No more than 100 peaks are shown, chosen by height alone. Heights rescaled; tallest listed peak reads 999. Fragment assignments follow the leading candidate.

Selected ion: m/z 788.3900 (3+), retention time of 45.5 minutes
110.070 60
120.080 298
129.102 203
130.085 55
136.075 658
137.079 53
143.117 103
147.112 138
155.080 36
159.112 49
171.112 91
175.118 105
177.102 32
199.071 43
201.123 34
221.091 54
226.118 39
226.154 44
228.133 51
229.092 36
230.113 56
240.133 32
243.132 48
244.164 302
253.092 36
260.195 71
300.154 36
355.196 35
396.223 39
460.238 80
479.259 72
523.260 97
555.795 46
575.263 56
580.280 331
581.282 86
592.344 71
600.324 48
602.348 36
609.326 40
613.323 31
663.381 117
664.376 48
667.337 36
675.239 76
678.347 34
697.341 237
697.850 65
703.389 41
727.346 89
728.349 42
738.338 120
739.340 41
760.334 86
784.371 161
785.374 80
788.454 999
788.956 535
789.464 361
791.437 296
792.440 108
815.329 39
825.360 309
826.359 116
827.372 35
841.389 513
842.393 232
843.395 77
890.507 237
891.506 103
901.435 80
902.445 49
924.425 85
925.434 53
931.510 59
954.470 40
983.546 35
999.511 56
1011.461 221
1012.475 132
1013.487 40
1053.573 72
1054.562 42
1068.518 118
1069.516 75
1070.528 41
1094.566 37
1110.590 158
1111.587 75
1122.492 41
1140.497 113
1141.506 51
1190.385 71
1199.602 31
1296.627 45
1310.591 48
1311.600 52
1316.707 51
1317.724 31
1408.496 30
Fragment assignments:
147.112,y1 +K
244.164,y2 +P
460.238,y4 +SE
575.263,y5 +D
825.360,y7 +SY
924.425,y8 +V
1011.461,y9 +S
1140.497,y10 +E
1310.591,y12 +GL
479.259,b4
240.133,b4^2
592.344,b5 +L
663.381,b6 +A
791.437,b7 +Q
396.223,b7^2
890.507,b8 +V
1053.573,b9 +Y
1110.590,b10 +G
555.795,b10^2
129.102,y1-H2O
130.085,y1-NH3
226.154,y2-H2O
355.196,y3-H2O
1122.492,y10-H2O
143.117,int(GL-CO)
171.112,int(GL)
221.091,int(YG)
228.133,int(QV)
243.132,int(LE)
253.092,int(HD)
300.154,int(DLA)
110.070,immonium H
136.075,immonium Y
137.079,immonium Y iso1
792.440,b7 iso1
826.359,y7 iso1
891.506,b8 iso1
925.434,y8 iso1
1111.587,b10 iso1
1141.506,y10 iso1
1311.600,y12 iso1
Ranking:
  IIHDLAQVYGLESVSYDSEPK (0.99)
PTMs: none; Intensity explained: 42%; Bonds covered: 15 of 20; From protein: Transcriptional repressor NF-X1 (NFX1, Q12986); Position in protein: 1033-1053; Organism: Homo sapiens; Measured neutral mass: 2362.148 Da

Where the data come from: The sample was obtained from Homo sapiens. RIPA lysis, anti-FLAG M2 bead immunoprecipitation, FASP trypsin digestion; nanoLC (C18, 60 min gradient) on Orbitrap Exploris 480 with FAIMS (-40/-60 V), DDA HCD, label-free. Experimental condition: strain: A549; material: cell lysate immunoprecipitate; genotype: FGFR3 overexpression; extract: anti-FLAG immunoprecipitation. Digestion of the proteins employed trypsin. Fragment spectra were generated by HCD and measured on Orbitrap Exploris 480.